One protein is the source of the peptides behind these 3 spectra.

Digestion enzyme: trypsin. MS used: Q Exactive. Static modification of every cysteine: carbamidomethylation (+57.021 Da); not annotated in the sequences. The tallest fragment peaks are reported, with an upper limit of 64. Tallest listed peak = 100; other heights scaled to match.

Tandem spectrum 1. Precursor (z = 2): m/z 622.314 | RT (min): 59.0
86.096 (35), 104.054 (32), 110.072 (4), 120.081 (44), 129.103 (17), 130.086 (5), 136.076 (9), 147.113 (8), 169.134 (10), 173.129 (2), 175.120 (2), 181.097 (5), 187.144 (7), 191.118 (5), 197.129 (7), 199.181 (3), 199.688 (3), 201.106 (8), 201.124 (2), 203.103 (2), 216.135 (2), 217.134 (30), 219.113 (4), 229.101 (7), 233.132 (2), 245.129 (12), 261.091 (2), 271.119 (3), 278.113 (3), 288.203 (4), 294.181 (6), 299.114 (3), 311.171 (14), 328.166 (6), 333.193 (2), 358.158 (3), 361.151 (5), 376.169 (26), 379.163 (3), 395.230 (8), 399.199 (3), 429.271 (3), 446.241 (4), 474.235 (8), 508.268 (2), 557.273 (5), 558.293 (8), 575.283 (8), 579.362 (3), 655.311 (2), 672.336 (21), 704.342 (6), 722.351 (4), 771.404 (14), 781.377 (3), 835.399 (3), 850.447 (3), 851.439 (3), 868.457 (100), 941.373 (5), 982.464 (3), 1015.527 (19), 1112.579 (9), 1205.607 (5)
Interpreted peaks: 147.11 [y_1] | 294.18 [y_2] | 395.23 [y_3] | 558.29 [y_4] | 672.34 [y_5] | 771.40 [y_6] | 868.46 [y_7] | 1015.53 [y_8] | 508.27 [y_8^2] | 1112.58 [y_9] | 229.10 [b_2] | 376.17 [b_3] | 129.10 [y_1-H2O] | 130.09 [y_1-NH3] | 655.31 [y_5-NH3] | 850.45 [y_7-H2O] | 851.44 [y_7-NH3] | 358.16 [b_3-H2O] | 201.11 [a_2] | 169.13 [internal-PV-CO] | 197.13 [internal-PV] | 217.13 [internal-PF-CO] | 245.13 [internal-PF] | 278.11 [internal-NY] | 311.17 [internal-PVN] | 361.15 [internal-NYT-H2O] | 379.16 [internal-NYT] | 474.24 [internal-PVNY] | 575.28 [internal-PVNYT] | 722.35 [internal-PVNYTF] | 104.05 [M immonium] | 120.08 [F immonium] | 136.08 [Y immonium]
Top candidate: MPFPVNYTFK
ID confidence: secure, 99%

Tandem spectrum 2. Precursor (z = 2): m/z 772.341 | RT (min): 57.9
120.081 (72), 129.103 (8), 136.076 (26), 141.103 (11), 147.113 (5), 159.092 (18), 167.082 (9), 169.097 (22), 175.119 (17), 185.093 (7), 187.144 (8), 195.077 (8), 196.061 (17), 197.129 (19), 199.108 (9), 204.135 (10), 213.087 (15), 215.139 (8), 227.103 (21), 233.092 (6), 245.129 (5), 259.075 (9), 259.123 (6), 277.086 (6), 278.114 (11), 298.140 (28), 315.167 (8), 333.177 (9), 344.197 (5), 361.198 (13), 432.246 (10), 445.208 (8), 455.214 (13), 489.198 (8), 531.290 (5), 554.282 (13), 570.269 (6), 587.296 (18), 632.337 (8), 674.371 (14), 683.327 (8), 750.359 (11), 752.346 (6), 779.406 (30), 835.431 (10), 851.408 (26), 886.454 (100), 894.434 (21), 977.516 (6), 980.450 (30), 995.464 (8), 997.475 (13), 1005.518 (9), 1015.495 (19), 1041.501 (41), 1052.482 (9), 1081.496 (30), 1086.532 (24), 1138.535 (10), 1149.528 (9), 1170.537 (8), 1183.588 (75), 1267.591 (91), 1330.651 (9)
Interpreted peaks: 175.12 [y_1] | 531.29 [y_4] | 632.34 [y_5] | 779.41 [y_6] | 894.43 [y_7] | 1041.50 [y_8] | 1170.54 [y_9] | 1267.59 [y_10] | 277.09 [b_2] | 213.09 [b_2-CH4SO] | 259.08 [b_2-H2O] | 489.20 [internal-PEFD] | 120.08 [F immonium]
Top candidate: EM[Oxidation]PEFDFTLNER
ID confidence: secure, 99%
Probable co-eluting peptide: LTFPAEPDLEVEGK (2+, m/z 772.90): 147.11 [y_1] | 204.14 [y_2] | 215.14 [b_2] | 333.18 [y_3] | 432.25 [y_4] | 674.37 [y_6] | 886.45 [y_8] | 1015.50 [y_9] | 1086.53 [y_10] | 1183.59 [y_11] | 1330.65 [y_12]

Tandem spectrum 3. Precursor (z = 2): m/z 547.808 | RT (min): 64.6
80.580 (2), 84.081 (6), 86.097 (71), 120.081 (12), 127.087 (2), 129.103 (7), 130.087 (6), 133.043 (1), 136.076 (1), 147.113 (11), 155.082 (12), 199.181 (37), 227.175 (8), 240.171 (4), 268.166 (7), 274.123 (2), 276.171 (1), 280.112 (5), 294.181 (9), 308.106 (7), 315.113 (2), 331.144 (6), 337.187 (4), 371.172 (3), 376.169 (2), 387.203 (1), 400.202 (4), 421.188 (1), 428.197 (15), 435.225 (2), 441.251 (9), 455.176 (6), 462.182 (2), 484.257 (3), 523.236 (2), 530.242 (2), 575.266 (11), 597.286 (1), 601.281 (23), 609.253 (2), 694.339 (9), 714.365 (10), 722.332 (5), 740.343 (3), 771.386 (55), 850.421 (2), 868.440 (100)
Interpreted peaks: 147.11 [y_1] | 294.18 [y_2] | 441.25 [y_3] | 601.28 [y_4] | 714.37 [y_5] | 771.39 [y_6] | 868.44 [y_7] | 227.18 [b_2] | 129.10 [y_1-H2O] | 130.09 [y_1-NH3] | 276.17 [y_2-H2O] | 199.18 [a_2] | 127.09 [internal-PG-CO] | 155.08 [internal-PG] | 268.17 [internal-LPG] | 274.12 [internal-IC] | 280.11 [internal-CF-CO] | 308.11 [internal-CF] | 331.14 [internal-GIC] | 421.19 [internal-ICF] | 428.20 [internal-PGIC] | 455.18 [internal-CFF] | 575.27 [internal-PGICF] | 722.33 [internal-PGICFF] | 84.08 [K-NH3 immonium] | 86.10 [L/I immonium] | 120.08 [F immonium] | 133.04 [C(cam) immonium]
Top candidate: ILPGICFFK
ID confidence: secure, 99%

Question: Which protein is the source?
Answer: Uncharacterized protein (TPHV1_80002, A0A0B7GX40, Treponema phagedenis).

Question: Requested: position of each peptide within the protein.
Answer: MPFPVNYTFK (103-112), EMPEFDFTLNER (143-154), ILPGICFFK (181-189).

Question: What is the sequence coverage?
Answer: Sequence coverage: 31/193 residues, 16%.